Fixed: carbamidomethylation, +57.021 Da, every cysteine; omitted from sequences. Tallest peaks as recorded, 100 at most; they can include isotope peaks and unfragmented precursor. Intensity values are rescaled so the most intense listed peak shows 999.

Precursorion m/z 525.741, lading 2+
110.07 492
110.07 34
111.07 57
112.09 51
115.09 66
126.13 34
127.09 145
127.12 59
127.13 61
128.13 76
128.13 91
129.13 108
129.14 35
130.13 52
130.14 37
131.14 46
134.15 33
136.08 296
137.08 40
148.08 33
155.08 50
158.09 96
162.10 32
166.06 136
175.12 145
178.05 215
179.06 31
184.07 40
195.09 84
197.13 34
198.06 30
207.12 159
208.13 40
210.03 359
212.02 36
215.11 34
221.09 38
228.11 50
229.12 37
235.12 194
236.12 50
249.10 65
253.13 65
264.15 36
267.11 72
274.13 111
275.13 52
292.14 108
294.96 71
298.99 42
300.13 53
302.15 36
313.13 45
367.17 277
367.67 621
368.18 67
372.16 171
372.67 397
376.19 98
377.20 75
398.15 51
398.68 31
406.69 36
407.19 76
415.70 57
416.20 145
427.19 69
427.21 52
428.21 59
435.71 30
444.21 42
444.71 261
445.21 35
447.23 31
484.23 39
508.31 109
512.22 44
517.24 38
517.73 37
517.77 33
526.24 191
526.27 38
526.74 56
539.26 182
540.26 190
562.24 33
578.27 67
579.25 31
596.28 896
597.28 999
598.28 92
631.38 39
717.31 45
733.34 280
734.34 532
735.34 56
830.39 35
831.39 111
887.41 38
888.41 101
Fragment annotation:
y1 +R: 175.12
y4 +GSG: 376.19
y5 +Y: 539.26
y6 +G: 596.28
y7 +H: 733.34
y7++: 367.17
y8 +P: 830.39
y8++: 415.70
y9 +G: 887.41
y9++: 444.21
b2 +YG: 221.09
b5 +PHG: 512.22
y1-NH3: 158.09
y2-NH3: 215.11
y3-NH3: 302.15
y6-H2O: 578.27
y6-NH3: 579.25
y8-H2O++: 406.69
b3-H2O: 300.13
a5: 484.23
internal-GPH: 292.14
H immonium: 110.07
R-NH3 immonium: 112.09
Y immonium: 136.08
H immonium isotope: 111.07
Y immonium isotope: 137.08
Candidates: {"YGPHGYGSGR": 0.99}
Modified residues: none | Calculated monoisotopic mass: 1049.4679 Da | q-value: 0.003 | From protein: Hornerin (HRNR, Q86YZ3) | Protein's organism: Homo sapiens | Residues whose order the peaks leave open: G7-G9

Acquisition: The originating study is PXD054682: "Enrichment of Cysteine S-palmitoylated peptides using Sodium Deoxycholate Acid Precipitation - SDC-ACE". Species in the dataset: Acyrthosiphon pisum and Mus musculus. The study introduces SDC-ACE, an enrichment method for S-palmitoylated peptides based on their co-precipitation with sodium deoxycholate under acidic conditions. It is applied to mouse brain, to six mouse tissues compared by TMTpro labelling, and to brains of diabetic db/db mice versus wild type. Recorded for this sample: material: tissue membrane protein fraction (pooled TMT mix of six tissues); tmt channels: kidney, heart, brain, liver, brown adipose tissue, white adipose tissue (2 replicates each), tissue mixture; extract: SDC-ACE enriched de-palmitoylated peptides; method: TMTpro labelling, high pH RP fractionation, Orbitrap Exploris 480, HCD; fraction: high pH fraction 01. Proteins were subjected to digestion with trypsin. These are HCD spectra.